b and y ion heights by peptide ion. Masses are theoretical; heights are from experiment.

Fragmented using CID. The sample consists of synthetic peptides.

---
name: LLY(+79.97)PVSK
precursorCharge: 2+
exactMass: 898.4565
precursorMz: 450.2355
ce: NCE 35
productMz: [215.637, 227.175, 234.145, 393.694, 430.266, 470.205, 666.326, 673.296, 753.358, 786.380]
ab: [20, 160, 30, 190, 280, 210, 40, 999, 20, 200]
label: ["y4 2+", "b2", "y2", "y6 2+", "y4", "b3", "b5", "y5", "b6", "y6"]

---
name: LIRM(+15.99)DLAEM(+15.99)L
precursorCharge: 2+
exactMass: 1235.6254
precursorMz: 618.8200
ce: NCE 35
productMz: [227.175, 279.137, 383.277, 408.180, 415.234, 479.217, 505.736, 530.312, 553.273, 562.278, 592.301, 645.339, 707.328, 758.423, 829.460, 854.363, 958.503, 1010.465, 1105.538]
ab: [20, 200, 50, 100, 20, 200, 50, 80, 999, 80, 90, 90, 20, 370, 460, 40, 529, 110, 30]
label: ["b2", "y2", "b3", "y3", "b7 2+", "y4", "y8 2+", "b4", "b9 2+", "y9 2+", "y5", "b5", "y6", "b6", "b7", "y7", "b8", "y8", "b9"]

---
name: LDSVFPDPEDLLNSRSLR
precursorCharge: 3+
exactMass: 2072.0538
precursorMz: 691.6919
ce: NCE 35
productMz: [229.118, 316.150, 415.219, 479.793, 562.287, 601.828, 650.354, 659.340, 707.868, 756.394, 774.367, 829.928, 871.420, 879.463, 922.979, 949.978, 958.579, 980.492, 1228.573]
ab: [30, 40, 30, 20, 90, 20, 100, 30, 30, 999, 10, 869, 20, 90, 260, 20, 50, 40, 10]
label: ["b2", "b3", "b4", "y8 2+", "b5", "y10 2+", "y11 2+", "b6", "y12 2+", "y13 2+", "b7", "y14 2+", "b8", "y15 2+", "y16 2+", "b17 2+", "y8", "y17 2+", "b11"]